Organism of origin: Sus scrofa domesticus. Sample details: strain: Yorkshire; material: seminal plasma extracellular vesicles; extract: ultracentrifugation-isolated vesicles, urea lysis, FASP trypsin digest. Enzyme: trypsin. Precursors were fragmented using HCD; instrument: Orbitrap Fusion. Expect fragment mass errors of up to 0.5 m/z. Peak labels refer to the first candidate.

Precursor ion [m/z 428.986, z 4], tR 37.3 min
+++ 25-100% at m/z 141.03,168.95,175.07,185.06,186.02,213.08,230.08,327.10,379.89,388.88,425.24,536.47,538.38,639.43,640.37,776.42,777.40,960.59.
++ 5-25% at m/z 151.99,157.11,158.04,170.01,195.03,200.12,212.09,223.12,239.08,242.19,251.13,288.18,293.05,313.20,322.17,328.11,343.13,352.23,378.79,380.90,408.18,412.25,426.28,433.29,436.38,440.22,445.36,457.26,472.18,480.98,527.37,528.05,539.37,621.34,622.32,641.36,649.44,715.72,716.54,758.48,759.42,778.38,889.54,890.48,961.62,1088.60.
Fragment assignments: 157.11 y1-H2O; 158.04 a2 or y1-NH3; 175.07 y1; 186.02 b2; 213.08 y3++; 288.18 y2; 388.88 y6++; 408.18 y3-NH3; 425.24 y3; 426.28 y3 isotope; 433.29 y11-H2O+++; 436.38 y7-H2O++; 445.36 y7++; 480.98 y8++; 538.38 y4; 539.37 y4 isotope; 621.34 y5-H2O; 622.32 y5-NH3; 639.43 y5; 640.37 y5 isotope; 776.42 y6; 777.40 y6 isotope; 889.54 y7; 890.48 y7 isotope; 960.59 y8; 961.62 y8 isotope; 1088.60 y9
Likeliest peptide: ANPDNLQALHTLHLR
How sure: 99%
Modified residues: none
Bond coverage: 10 of 14
Precursor neutral mass: 1711.915 Da
Order taken from the database: A1-N2, P3-L6